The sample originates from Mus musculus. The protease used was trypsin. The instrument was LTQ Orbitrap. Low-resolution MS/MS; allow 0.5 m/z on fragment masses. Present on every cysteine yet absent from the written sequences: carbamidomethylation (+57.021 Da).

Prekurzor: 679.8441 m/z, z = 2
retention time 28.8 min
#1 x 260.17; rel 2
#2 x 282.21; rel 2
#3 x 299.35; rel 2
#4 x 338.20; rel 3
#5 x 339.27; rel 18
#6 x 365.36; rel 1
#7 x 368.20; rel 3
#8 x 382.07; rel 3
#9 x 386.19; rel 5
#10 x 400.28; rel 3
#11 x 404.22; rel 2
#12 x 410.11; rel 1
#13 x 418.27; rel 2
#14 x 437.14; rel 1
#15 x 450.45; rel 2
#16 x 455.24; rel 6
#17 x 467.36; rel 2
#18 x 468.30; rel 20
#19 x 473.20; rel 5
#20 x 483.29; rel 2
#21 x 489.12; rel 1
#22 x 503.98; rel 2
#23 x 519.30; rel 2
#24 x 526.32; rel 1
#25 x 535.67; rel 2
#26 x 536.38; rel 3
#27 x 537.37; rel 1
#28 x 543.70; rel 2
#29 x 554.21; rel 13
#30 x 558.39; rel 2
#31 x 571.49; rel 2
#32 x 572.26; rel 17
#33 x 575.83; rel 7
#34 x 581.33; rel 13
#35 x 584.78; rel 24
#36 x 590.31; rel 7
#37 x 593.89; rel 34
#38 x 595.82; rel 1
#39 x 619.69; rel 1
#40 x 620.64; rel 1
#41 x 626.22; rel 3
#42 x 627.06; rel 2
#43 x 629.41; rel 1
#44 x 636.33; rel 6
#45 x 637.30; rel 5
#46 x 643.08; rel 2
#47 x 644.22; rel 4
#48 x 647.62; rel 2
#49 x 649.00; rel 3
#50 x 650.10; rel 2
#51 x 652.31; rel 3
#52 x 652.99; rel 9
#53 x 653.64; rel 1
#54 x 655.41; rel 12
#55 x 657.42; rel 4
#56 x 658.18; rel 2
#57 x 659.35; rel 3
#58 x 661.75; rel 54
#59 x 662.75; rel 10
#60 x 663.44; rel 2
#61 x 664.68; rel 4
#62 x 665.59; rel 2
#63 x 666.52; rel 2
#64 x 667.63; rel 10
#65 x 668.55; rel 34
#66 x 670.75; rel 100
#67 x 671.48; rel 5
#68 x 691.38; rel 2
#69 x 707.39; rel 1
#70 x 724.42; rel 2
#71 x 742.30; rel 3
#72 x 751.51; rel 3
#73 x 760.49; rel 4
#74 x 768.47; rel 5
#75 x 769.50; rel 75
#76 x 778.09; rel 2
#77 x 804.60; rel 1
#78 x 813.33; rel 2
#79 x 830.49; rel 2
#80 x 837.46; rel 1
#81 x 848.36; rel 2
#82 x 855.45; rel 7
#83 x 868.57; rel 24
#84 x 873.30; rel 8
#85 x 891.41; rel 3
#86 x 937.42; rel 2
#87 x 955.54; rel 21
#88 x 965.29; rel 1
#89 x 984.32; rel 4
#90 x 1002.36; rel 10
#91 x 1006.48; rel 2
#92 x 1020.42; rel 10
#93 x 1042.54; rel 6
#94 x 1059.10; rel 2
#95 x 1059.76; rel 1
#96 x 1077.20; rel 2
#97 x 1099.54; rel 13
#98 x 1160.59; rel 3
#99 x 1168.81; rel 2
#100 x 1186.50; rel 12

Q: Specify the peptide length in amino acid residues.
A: Length: 14 residues.

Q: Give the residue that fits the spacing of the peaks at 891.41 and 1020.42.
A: The peaks are 129.01 apart, matching glutamate (E) with residue mass 129.04.

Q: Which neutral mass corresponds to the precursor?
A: Take the m/z, subtract 1.00728, multiply what remains by 2, and you get 1357.674 Da.

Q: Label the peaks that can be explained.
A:
339.27 → y3 +GTR(+6)
468.30 → y4 +E
581.33 → y5 +L
668.55 → y6 +S
769.50 → y7 +T
868.57 → y8 +V
955.54 → y9 +S
1042.54 → y10 +S
1099.54 → y11 +G
1186.50 → y12 +S
593.89 → y12 2+
590.31 → b7
691.38 → b8 +T
891.41 → b10 +SL
1020.42 → b11 +E
751.51 → y7-H2O
584.78 → y12-H2O 2+
386.19 → b5-H2O
473.20 → b6-H2O
572.26 → b7-H2O
760.49 → b9-H2O
1002.36 → b11-H2O
1160.59 → b13-H2O
670.75 → precursor-H2O 2+

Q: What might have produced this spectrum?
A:
1. TASGSSVTSLEGTR(+6), 99%

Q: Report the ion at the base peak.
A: Ion: precursor-H2O 2+. m/z: 670.75. Corresponds to the whole peptide after loss of water.